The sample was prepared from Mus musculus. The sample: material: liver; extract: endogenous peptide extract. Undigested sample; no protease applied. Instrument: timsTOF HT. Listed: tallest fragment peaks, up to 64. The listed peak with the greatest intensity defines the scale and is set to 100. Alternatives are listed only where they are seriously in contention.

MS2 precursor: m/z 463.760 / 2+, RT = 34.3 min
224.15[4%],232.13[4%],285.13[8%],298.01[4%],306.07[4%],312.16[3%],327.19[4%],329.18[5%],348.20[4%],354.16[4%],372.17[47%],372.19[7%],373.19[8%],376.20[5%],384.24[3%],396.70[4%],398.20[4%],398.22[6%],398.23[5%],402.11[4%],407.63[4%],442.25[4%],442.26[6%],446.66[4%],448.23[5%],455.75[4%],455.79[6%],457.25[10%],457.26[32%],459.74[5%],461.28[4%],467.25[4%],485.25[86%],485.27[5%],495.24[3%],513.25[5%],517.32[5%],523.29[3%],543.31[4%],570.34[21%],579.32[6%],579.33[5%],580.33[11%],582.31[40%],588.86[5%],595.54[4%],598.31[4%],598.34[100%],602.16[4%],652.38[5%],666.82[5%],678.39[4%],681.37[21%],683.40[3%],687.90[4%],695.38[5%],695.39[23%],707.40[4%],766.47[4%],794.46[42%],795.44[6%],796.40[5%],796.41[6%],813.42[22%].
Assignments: y2 = 232.13; int. FH = 285.13; y3 = 329.18; b6(2+) = 348.20; int. SFH-H2O = 354.16; int. SFH = 372.17; y7-H2O(2+) = 398.22; y4 = 442.26; a4 = 457.26; b4-H2O = 467.25; b4 = 485.25; a5 = 570.34; y5 = 579.33; b5-H2O = 580.33; b5 = 598.34; b6 = 695.39; a7 = 766.47; b7 = 794.46; y7-NH3 = 796.40; y7 = 813.42
Best candidate: ISFHLPVN
Estimated confidence: 99%
Close rivals: none
Formula: C44H67N11O11
Bond coverage: 6 of 7
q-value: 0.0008
Measured neutral mass: 925.505 Da